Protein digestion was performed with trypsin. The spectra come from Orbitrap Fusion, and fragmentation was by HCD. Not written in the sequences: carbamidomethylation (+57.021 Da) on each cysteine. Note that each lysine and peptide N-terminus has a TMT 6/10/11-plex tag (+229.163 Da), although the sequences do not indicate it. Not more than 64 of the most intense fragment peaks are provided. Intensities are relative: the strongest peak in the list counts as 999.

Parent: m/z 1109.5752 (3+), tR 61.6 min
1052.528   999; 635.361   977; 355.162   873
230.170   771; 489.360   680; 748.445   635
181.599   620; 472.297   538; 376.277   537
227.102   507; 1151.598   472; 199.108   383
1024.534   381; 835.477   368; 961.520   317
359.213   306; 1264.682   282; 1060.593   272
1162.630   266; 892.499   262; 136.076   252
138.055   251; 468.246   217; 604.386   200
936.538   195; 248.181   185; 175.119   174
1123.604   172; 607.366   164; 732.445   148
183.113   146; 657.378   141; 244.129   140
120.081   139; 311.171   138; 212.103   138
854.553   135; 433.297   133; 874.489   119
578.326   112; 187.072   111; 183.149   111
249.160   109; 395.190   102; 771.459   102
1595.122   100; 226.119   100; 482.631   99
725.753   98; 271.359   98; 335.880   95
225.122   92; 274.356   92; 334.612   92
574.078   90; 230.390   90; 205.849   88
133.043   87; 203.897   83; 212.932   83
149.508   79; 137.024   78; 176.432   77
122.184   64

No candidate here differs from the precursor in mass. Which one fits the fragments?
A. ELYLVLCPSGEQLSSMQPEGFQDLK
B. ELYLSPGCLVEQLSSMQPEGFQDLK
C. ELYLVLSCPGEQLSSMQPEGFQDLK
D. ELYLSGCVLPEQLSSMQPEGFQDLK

D. Matched b and y ions stand at 10 for A, 11 for B, 10 for C and 15 for D.

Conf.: almost certain
What each peak is:
* 120.081 = imm(F)
* 133.043 = imm(C(cam))
* 136.076 = imm(Y)
* 187.072 = internal EG
* 199.108 = internal PE-CO
* 226.119 = internal QP
* 227.102 = internal PE
* 230.170 = intact tag
* 355.162 = internal PEQ
* 359.213 = b1
* 376.277 = y1
* 468.246 = internal LPEQ
* 472.297 = b2
* 489.360 = y2
* 604.386 = y3
* 607.366 = a3
* 635.361 = b3
* 732.445 = y4
* 748.445 = b4
* 835.477 = b5
* 874.489 = b6-H2O
* 892.499 = b6
* 936.538 = y6
* 1024.534 = a7
* 1052.528 = b7
* 1123.604 = a8
* 1151.598 = b8
* 1162.630 = y8
* 1264.682 = b9